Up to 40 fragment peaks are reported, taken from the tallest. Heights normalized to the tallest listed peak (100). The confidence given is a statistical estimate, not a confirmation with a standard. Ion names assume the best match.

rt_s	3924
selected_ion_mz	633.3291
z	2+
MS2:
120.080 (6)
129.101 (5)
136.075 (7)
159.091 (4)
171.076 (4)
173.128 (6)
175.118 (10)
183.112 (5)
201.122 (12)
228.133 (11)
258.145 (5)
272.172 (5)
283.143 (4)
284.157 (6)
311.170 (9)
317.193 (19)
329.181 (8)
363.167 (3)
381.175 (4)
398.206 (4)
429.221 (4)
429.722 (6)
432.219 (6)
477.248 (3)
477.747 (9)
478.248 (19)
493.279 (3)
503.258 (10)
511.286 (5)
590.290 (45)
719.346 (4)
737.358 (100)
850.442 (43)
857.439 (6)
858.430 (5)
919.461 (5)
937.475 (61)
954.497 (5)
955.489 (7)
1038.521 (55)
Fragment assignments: 120.080: imm F, 173.128: int. VT-CO, 175.118: y1, 183.112: int. VT-H2O, 201.122: int. VT, 228.133: b3, 258.145: int. GVT, 311.170: b4-H2O, 317.193: y3, 329.181: b4, 398.206: b5-H2O, 432.219: y4, 503.258: y5, 511.286: b6-H2O, 590.290: y6, 719.346: y7-H2O, 737.358: y7, 850.442: y8, 919.461: y9-H2O, 937.475: y9, 1038.521: y10
Best match: AGVTSLFSADAAR [confident, 99%]
Formula: C54H88N16O19
Calculated mass: 1264.6412 Da
Share of listed intensity explained: 80%
Protein: Protein phosphatase 2C domain-containing protein (TGME49_218590, S8FZM1)
Protein's organism: Toxoplasma gondii
Order not shown by the fragments: A1-V3

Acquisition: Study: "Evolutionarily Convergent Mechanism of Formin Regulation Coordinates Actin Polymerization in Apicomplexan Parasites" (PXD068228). Sample organism: Toxoplasma gondii ME49. Experimental condition: strain: ME49; extract: in-gel tryptic digest. Digestion of the proteins employed trypsin. Instrument: Orbitrap Eclipse.